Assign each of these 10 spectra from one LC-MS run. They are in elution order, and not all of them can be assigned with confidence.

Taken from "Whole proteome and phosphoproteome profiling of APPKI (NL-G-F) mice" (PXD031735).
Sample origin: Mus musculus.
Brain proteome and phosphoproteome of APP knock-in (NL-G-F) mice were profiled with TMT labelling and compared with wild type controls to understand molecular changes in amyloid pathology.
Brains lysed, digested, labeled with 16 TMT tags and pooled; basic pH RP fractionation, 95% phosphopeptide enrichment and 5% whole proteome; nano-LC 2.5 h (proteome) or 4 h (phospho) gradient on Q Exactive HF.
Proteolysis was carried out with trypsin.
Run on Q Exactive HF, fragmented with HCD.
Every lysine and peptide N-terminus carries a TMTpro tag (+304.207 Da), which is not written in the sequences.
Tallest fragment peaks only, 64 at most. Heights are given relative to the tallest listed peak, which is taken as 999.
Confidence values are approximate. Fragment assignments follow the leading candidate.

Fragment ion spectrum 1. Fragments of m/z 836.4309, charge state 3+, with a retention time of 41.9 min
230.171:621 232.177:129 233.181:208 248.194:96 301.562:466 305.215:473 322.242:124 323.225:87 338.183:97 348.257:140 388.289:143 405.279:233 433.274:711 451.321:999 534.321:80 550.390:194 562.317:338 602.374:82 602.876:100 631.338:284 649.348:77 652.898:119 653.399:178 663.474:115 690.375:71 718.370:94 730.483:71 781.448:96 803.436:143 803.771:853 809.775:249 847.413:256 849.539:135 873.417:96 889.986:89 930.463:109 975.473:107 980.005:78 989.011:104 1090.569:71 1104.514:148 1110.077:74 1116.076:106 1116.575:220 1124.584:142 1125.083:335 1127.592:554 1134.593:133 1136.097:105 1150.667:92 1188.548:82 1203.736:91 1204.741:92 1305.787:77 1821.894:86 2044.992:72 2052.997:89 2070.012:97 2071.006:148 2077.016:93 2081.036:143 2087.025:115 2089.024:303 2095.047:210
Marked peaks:
* 451.321 = y1 +K
* 550.390 = y2 +V
* 663.474 = y3 +L
* 849.539 = y5 +GE
* 1203.736 = y8 +PTR
* 602.374 = y8++
* 652.898 = y9++ +T
* 781.448 = y11++ +QE
* 433.274 = b1 +Q
* 562.317 = b2 +E
* 649.348 = b3 +S
* 631.338 = b3-H2O
* 718.370 = b4-H3PO4
* 847.413 = b5-H3PO4
* 975.473 = b6-H3PO4
* 1104.514 = b7-H3PO4
* 873.417 = b13-H3PO4++
* 405.279 = a1
* 534.321 = a2
* 803.436 = p-H3PO4+++
* 305.215 = cleaved tag
* 602.876 = y8++ isotope
* 653.399 = y9++ isotope
* 803.771 = p-H3PO4+++ isotope
* 1204.741 = y8 isotope
Candidate sequences:
1) QESS(+79.97)EQETPTRGELVK picked at isotope +1 (90%)
2) QES(+79.97)SEQETPTRGELVK picked at isotope +1 (10%)

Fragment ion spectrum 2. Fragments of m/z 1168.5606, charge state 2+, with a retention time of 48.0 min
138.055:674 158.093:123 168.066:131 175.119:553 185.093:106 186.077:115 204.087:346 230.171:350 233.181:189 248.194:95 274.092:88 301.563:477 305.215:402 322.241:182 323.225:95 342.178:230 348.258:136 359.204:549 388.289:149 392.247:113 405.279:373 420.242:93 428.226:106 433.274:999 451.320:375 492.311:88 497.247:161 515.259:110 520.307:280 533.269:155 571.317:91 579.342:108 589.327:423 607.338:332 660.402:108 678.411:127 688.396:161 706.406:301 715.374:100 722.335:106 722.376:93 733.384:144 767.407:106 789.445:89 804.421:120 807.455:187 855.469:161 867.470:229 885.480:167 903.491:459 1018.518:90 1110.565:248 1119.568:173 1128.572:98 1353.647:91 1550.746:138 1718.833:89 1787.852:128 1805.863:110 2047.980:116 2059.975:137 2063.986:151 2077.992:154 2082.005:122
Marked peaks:
* 175.119 = y1 +R
* 359.204 = y3 +PS
* 533.269 = y5 +SS
* 733.384 = y7 +SL
* 804.421 = y8 +A
* 903.491 = y9 +V
* 1018.518 = y10 +D
* 433.274 = b1 +Q
* 520.307 = b2 +S
* 607.338 = b3 +S
* 706.406 = b4 +V
* 807.455 = b5 +T
* 158.093 = y1-NH3
* 342.178 = y3-NH3
* 428.226 = y4-H2O
* 515.259 = y5-H2O
* 715.374 = y7-H2O
* 885.480 = y9-H2O
* 1128.572 = y11-H2O
* 589.327 = b3-H2O
* 688.396 = b4-H2O
* 789.445 = b5-H2O
* 405.279 = a1
* 492.311 = a2
* 579.342 = a3
* 678.411 = a4
* 185.093 = int SP
* 305.215 = cleaved tag
Candidate sequences:
1) QSSVTS(+79.97)QSQDVASLSSPSR picked at isotope +1 (65%)
2) QSSVTSQS(+79.97)QDVASLSSPSR picked at isotope +1 (25%)

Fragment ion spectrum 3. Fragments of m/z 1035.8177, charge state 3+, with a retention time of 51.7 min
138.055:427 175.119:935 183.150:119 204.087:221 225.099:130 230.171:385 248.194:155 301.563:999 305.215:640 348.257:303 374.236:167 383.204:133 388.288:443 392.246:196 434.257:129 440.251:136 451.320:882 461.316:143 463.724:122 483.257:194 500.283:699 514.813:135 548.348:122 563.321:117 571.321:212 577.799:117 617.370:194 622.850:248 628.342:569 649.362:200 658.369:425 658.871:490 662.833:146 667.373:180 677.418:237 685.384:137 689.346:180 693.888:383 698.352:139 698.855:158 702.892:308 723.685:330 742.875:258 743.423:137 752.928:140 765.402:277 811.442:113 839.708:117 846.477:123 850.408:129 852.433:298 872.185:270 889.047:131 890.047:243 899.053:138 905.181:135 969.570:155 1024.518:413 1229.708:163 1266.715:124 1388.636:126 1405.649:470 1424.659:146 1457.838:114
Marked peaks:
* 175.119 = y1 +R
* 500.283 = y4 +PLD
* 571.321 = y5 +A
* 628.342 = y6 +G
* 765.402 = y7 +H
* 383.204 = y7++
* 852.433 = y8 +S
* 1024.518 = y10 +TA
* 392.246 = b1 +S
* 548.348 = b2 +R
* 577.799 = b7++
* 742.875 = b11++
* 483.257 = y4-NH3
* 617.370 = b3-H2O
* 846.477 = b5-H3PO4
* 463.724 = b5-H2O++
* 622.850 = b9-H3PO4++
* 662.833 = b9-H2O++
* 658.369 = b10-H3PO4++
* 698.352 = b10-H2O++
* 693.888 = b11-H3PO4++
* 743.423 = b12-H3PO4++
* 305.215 = cleaved tag
* 658.871 = b10-H3PO4++ isotope
* 698.855 = b10-H2O++ isotope
Candidate sequences:
1) SRSQT(+79.97)PLSTAAVSS(+79.97)QDTASHGAPLDR picked at isotope +1 (40%)
2) SRS(+79.97)QTPLSTAAVSS(+79.97)QDTASHGAPLDR picked at isotope +1 (40%)
3) SRSQT(+79.97)PLSTAAVS(+79.97)SQDTASHGAPLDR picked at isotope +1 (10%)
4) SRS(+79.97)QTPLSTAAVS(+79.97)SQDTASHGAPLDR picked at isotope +1 (10%)

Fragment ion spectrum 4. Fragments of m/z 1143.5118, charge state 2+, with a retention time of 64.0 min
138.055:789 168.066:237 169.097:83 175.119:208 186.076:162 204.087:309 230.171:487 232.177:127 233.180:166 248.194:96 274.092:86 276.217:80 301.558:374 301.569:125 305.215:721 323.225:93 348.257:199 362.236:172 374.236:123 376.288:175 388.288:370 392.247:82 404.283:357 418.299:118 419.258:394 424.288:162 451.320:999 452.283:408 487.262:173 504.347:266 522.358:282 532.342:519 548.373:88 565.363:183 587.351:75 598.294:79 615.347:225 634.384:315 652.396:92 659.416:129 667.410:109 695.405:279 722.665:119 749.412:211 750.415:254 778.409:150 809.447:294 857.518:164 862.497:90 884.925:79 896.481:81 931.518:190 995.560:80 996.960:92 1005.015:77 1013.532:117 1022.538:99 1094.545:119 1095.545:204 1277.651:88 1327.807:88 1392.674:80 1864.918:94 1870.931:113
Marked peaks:
* 451.320 = y1 +K
* 565.363 = y2 +N
* 362.236 = b1 +G
* 419.258 = b2 +G
* 532.342 = b3 +L
* 695.405 = b4 +Y
* 809.447 = b5 +N
* 896.481 = b6 +S
* 634.384 = y3-H3PO4
* 749.412 = y4-H3PO4
* 862.497 = y5-H3PO4
* 1094.545 = b8-CH4SO
* 504.347 = a3
* 667.410 = a4
* 305.215 = cleaved tag
* 750.415 = y4-H3PO4 isotope
* 1095.545 = b8-CH4SO isotope
Candidate sequences:
1) GGLYNSM(+15.99)DS(+79.97)LDS(+79.97)NK picked at isotope +1 (95%)
2) GGLYNS(+79.97)M(+15.99)DSLDS(+79.97)NK picked at isotope +1 (5%)

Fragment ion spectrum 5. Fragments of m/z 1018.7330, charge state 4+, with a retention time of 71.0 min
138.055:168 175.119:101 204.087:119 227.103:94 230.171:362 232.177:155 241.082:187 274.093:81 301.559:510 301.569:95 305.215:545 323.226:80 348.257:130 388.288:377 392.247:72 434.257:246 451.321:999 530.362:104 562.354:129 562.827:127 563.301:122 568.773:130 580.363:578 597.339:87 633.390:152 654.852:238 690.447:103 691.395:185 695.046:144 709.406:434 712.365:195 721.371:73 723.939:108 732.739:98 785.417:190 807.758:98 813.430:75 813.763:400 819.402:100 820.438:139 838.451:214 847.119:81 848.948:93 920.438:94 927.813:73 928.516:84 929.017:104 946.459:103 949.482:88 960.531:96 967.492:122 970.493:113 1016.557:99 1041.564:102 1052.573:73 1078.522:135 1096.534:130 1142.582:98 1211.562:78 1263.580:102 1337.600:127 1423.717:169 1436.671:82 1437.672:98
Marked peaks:
* 451.321 = y1 +K
* 580.363 = y2 +E
* 709.406 = y3 +E
* 838.451 = y4 +E
* 967.492 = y5 +E
* 1096.534 = y6 +E
* 1211.562 = y7 +D
* 434.257 = b1 +E
* 563.301 = b2 +E
* 562.827 = b4++ +KE
* 562.354 = y2-H2O
* 691.395 = y3-H2O
* 820.438 = y4-H2O
* 949.482 = y5-H2O
* 1078.522 = y6-H2O
* 1337.600 = y9-H3PO4
* 1436.671 = y10-H3PO4
* 597.339 = b5-H3PO4++
* 654.852 = b6-H3PO4++
* 1423.717 = b7-H3PO4
* 712.365 = b7-H3PO4++
* 928.516 = b8-H3PO4++
* 1041.564 = b10-H3PO4++
* 227.103 = int PE
* 530.362 = int KP
* 305.215 = cleaved tag
* 929.017 = b8-H3PO4++ isotope
* 1437.672 = y10-H3PO4 isotope
Candidate sequences:
1) EEKES(+79.97)DDKPEIEDVGS(+79.97)DEEEEEK picked at isotope +1 (99%)

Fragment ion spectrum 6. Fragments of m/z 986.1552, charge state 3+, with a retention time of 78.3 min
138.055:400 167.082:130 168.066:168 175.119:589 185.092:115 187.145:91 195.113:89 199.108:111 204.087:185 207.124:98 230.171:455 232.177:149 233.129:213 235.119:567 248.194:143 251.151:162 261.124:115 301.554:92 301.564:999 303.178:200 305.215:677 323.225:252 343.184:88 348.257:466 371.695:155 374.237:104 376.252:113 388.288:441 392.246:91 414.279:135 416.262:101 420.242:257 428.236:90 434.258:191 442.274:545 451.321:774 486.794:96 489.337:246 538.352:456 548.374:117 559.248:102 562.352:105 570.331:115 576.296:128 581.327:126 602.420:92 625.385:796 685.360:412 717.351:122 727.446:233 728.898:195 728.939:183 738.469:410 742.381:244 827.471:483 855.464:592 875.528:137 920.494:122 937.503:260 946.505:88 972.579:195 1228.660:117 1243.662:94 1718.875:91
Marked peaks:
* 451.321 = y1 +K
* 538.352 = y2 +S
* 625.385 = y3 +S
* 738.469 = y4 +L
* 875.528 = y5 +H
* 972.579 = y6 +P
* 486.794 = y6++
* 442.274 = b1 +H
* 570.331 = b2 +Q
* 685.360 = b3 +D
* 343.184 = b3++
* 742.381 = b4 +G
* 371.695 = b4++
* 855.464 = b5 +L
* 428.236 = b5++
* 1228.660 = b8 +PYI
* 414.279 = a1
* 827.471 = a5
* 305.215 = cleaved tag
Candidate sequences:
1) HQDGLPYIDDSPSSS(+79.97)PHLSSK picked at isotope +1 (50%)
2) HQDGLPYIDDS(+79.97)PSSSPHLSSK picked at isotope +1 (15%)
3) HQDGLPYIDDSPSS(+79.97)SPHLSSK picked at isotope +1 (10%)
4) HQDGLPYIDDSPS(+79.97)SSPHLSSK picked at isotope +1 (10%)

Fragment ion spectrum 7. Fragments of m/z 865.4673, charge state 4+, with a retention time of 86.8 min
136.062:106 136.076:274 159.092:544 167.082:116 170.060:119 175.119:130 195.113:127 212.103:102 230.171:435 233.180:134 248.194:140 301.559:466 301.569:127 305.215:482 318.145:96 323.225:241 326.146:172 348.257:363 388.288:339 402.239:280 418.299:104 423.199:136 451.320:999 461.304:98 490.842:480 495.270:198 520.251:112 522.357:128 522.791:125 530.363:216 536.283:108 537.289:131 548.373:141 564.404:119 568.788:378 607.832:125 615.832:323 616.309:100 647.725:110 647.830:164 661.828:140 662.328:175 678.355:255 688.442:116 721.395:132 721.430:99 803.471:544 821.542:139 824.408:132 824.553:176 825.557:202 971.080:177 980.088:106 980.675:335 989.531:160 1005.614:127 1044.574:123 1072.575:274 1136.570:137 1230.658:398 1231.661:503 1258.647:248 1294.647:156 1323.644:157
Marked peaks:
* 451.320 = y1 +K
* 980.675 = y3 +PK
* 490.842 = y3++
* 688.442 = b3 +RQV
* 803.471 = b4 +D
* 402.239 = b4++
* 989.531 = b6 +EG
* 495.270 = b6++
* 1136.570 = b7 +M(+15.99)
* 568.788 = b7++
* 661.828 = b8++ +W
* 1072.575 = b7-CH4SO
* 1258.647 = b8-CH4SO
* 326.146 = int PNN
* 423.199 = int PPNN
* 520.251 = int PPPNN
* 536.283 = int PPNNL
* 159.092 = immonium W
* 305.215 = cleaved tag
* 537.289 = int PPNNL isotope
* 662.328 = b8++ isotope
Candidate sequences:
1) RQVDEGM(+15.99)WPPPNNLLNQS(+79.97)PKK picked at isotope +2 (75%)

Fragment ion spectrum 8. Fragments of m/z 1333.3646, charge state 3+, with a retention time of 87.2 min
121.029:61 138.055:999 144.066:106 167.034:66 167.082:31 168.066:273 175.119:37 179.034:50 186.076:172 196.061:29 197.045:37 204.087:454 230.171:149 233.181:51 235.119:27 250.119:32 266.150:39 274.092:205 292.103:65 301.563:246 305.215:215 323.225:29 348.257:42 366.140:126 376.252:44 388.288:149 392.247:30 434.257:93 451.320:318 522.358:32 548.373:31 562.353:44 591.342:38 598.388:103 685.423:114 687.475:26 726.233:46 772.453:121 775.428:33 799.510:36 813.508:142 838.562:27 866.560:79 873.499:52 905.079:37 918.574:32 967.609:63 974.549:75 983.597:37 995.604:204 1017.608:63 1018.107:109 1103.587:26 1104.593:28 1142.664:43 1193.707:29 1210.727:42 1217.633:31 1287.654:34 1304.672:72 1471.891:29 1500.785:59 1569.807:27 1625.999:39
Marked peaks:
* 451.320 = y1 +K
* 598.388 = y2 +F
* 685.423 = y3 +S
* 772.453 = y4 +S
* 873.499 = y5 +T
* 974.549 = y6 +T
* 1103.587 = y7 +E
* 1217.633 = y8 +N
* 1304.672 = y9 +S
* 1500.785 = y11 +PV
* 434.257 = b1 +E
* 866.560 = b2 +K
* 995.604 = b3 +E
* 1193.707 = b5 +PT
* 1625.999 = b6 +K
* 813.508 = b6++
* 918.574 = b8++ +PL
* 1569.807 = y12-H3PO4
* 1017.608 = b10-H3PO4++
* 838.562 = a2
* 967.609 = a3
* 305.215 = cleaved tag
* 1018.107 = b10-H3PO4++ isotope
* 1104.593 = y7 isotope
Candidate sequences:
1) EKEPTKPLES(+79.97)PTS(+79.97)PVSNETTSSFK picked at isotope +1 (95%)

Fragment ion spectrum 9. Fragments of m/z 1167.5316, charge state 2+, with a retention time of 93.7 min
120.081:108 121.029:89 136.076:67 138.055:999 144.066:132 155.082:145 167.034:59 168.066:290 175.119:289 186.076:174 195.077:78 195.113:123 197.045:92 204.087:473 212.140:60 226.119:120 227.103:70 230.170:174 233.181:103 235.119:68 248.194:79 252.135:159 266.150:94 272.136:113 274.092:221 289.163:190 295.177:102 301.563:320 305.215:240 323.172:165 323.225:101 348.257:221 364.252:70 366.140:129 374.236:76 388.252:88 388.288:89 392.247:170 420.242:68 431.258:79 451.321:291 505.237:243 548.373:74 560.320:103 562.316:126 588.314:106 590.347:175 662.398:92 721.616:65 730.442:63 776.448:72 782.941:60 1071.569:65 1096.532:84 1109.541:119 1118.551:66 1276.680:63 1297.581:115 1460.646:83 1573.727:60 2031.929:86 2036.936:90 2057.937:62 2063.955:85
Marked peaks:
* 175.119 = y1 +R
* 289.163 = y2 +N
* 505.237 = y4 +SE
* 1297.581 = y11
* 1460.646 = y12 +Y
* 1573.727 = y13 +L
* 392.247 = b1 +S
* 272.136 = y2-NH3
* 562.316 = b3-H3PO4
* 776.448 = b5-H3PO4
* 364.252 = a1
* 1118.551 = p-H3PO4++
* 120.081 = immonium F
* 136.076 = immonium Y
* 305.215 = cleaved tag
Candidate sequences:
1) STS(+79.97)TLYSQ(+0.98)FQTAESENR (45%)
2) STS(+79.97)TLYSQFQ(+0.98)TAESENR (45%)

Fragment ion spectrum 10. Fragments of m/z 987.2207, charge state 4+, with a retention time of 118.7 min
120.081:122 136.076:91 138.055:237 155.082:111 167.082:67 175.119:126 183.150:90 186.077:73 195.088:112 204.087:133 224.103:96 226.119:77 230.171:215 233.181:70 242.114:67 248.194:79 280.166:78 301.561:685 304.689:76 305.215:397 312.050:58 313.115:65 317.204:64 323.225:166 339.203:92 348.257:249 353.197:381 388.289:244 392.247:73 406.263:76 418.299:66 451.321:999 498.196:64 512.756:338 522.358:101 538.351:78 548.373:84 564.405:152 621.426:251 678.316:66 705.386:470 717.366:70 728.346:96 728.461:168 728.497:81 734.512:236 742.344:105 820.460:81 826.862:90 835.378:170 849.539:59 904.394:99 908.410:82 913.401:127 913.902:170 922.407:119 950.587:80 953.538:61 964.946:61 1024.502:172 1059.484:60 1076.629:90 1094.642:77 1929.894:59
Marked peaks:
* 451.321 = y1 +K
* 564.405 = y2 +I
* 621.426 = y3 +G
* 734.512 = y4 +L
* 849.539 = y5 +D
* 950.587 = y6 +T
* 1094.642 = y8 +GS
* 705.386 = b3 +RED
* 353.197 = b3++
* 1024.502 = b6 +GFD
* 512.756 = b6++
* 1076.629 = y8-H2O
* 953.538 = y16-H3PO4++
* 742.344 = b10-H3PO4++
* 835.378 = b12-H3PO4++
* 922.407 = b14-H3PO4++
* 155.082 = int PG
* 195.088 = int HG
* 339.203 = int PIQ
* 120.081 = immonium F
* 305.215 = cleaved tag
Candidate sequences:
1) REDGFDFS(+79.97)NEADSSIPGS(+79.97)PIQHGSTDLGIK picked at isotope +1 (85%)